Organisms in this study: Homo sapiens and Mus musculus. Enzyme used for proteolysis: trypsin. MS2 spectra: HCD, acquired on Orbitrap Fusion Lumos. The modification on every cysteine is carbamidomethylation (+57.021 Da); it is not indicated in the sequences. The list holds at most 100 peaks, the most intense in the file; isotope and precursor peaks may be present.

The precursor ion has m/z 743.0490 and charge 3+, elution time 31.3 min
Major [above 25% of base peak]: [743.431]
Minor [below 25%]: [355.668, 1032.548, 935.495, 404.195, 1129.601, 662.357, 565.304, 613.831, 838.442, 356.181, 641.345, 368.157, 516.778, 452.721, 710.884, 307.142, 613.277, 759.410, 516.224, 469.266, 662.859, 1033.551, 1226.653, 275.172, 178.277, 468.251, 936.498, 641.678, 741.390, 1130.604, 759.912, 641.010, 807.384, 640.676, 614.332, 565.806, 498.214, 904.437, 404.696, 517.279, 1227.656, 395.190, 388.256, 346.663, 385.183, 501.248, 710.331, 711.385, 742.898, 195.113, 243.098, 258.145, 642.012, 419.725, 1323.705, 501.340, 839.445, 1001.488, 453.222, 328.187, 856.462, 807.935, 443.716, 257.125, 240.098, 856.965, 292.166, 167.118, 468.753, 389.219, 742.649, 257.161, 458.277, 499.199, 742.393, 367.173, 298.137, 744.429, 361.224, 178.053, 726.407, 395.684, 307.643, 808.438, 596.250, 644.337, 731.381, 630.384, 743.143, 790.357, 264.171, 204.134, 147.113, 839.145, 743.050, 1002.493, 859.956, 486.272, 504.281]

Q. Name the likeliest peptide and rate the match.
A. QQQMPPPPPPPPPPPPAGGTGGK (confident)

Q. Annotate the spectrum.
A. [(147.11, "y1"), (204.13, "y2"), (644.34, "y8"), (741.39, "y9"), (838.44, "y10"), (419.73, "y10 2+"), (935.50, "y11"), (468.25, "y11 2+"), (1032.55, "y12"), (516.78, "y12 2+"), (1129.60, "y13"), (565.30, "y13 2+"), (1226.65, "y14"), (613.83, "y14 2+"), (1323.71, "y15"), (662.36, "y15 2+"), (710.88, "y16 2+"), (759.41, "y17 2+"), (807.94, "y18 2+"), (856.46, "y19 2+"), (257.13, "b2"), (385.18, "b3"), (516.22, "b4"), (613.28, "b5"), (710.33, "b6"), (807.38, "b7"), (904.44, "b8"), (1001.49, "b9"), (240.10, "b2-NH3"), (367.17, "b3-H2O"), (368.16, "b3-NH3"), (498.21, "b4-H2O"), (499.20, "b4-NH3"), (596.25, "b5-NH3"), (790.36, "b7-NH3"), (743.05, "parent 3+"), (167.12, "int. PP-CO"), (195.11, "int. PP"), (292.17, "int. PPP"), (389.22, "int. PPPP"), (486.27, "int. PPPPP"), (517.28, "int. PPPPAG"), (468.75, "y11 2+ M+1"), (565.81, "y13 2+ M+1"), (614.33, "y14 2+ M+1"), (662.86, "y15 2+ M+1"), (711.39, "y16 2+ M+1"), (742.39, "y9 M+1"), (759.91, "y17 2+ M+1"), (808.44, "y18 2+ M+1"), (839.45, "y10 M+1"), (856.97, "y19 2+ M+1"), (936.50, "y11 M+1"), (1002.49, "b9 M+1"), (1033.55, "y12 M+1"), (1130.60, "y13 M+1"), (1227.66, "y14 M+1")]